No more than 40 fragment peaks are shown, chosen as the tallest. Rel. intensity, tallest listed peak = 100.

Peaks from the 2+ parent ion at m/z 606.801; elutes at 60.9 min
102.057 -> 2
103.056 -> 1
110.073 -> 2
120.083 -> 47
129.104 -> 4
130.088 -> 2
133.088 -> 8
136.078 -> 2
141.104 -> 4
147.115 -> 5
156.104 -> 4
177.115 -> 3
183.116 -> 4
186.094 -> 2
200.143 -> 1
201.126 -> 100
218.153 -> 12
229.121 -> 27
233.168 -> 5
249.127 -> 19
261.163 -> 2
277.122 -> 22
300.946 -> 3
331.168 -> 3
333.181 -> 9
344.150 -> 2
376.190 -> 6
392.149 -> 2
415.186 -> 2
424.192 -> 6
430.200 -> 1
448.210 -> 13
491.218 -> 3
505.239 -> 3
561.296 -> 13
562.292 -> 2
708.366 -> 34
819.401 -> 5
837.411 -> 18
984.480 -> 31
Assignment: DIFEFIDDAK
ID confidence: confident
Mods: none; Intensity explained: 91%; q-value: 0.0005; Species: Brochothrix thermosphacta; Observed mass: 1211.587 Da; Order not shown by the fragments: D1-I2
Fragment matches:
102.057	imm(E)
120.083	imm(F)
129.104	y1-H2O
130.088	y1-NH3
147.115	y1
200.143	y2-H2O
201.126	a2
218.153	y2
229.121	b2
233.168	int IF-CO
249.127	int FE-CO
261.163	int IF
277.122	int FE
333.181	y3
344.150	int IDD
376.190	b3
415.186	int IDDA
424.192	int FEF
430.200	y4-H2O
448.210	y4
491.218	int FIDD
505.239	b4
561.296	y5
708.366	y6
819.401	y7-H2O
837.411	y7
984.480	y8

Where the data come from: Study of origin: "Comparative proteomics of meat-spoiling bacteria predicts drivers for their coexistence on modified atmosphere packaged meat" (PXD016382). Sample conditions: material: bacterial cells; medium: meat simulation medium; time: exponential growth phase. Protease: trypsin. Precursors were fragmented using HCD; instrument: Q Exactive HF-X.